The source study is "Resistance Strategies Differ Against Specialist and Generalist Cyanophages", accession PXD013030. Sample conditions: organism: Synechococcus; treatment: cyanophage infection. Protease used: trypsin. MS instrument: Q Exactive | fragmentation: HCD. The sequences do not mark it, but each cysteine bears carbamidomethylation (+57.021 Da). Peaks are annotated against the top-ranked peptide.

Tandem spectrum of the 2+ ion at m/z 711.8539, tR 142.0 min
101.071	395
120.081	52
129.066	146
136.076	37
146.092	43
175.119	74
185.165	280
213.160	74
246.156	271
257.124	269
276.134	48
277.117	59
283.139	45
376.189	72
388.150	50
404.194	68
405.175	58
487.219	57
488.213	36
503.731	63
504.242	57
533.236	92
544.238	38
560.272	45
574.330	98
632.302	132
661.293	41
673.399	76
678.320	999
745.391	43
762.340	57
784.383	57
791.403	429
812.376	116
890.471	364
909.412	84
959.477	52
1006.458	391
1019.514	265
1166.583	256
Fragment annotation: {"175.12": "y1", "246.16": "y2", "678.32": "y6", "791.40": "y7", "890.47": "y8", "1019.51": "y9", "1166.58": "y10", "129.07": "b2", "257.12": "b3", "404.19": "b4", "533.24": "b5", "632.30": "b6", "745.39": "b7", "661.29": "y6-NH3", "101.07": "a2", "185.17": "internal VI-CO", "213.16": "internal VI", "276.13": "internal QF", "277.12": "internal FE", "376.19": "internal FEV", "405.18": "internal QFE", "504.24": "internal QFEV", "120.08": "immonium F", "136.08": "immonium Y"}
Proposed peptides:
* GAQFEVIPYGDAR [99%]
Modified residues: none
Calculated mass: 1421.6939 Da
Mass error: -0.5 ppm
Share of listed intensity explained: 78%
Bond coverage: 8 of 12
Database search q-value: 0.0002
Order taken from the database: G1-A2, P8-D11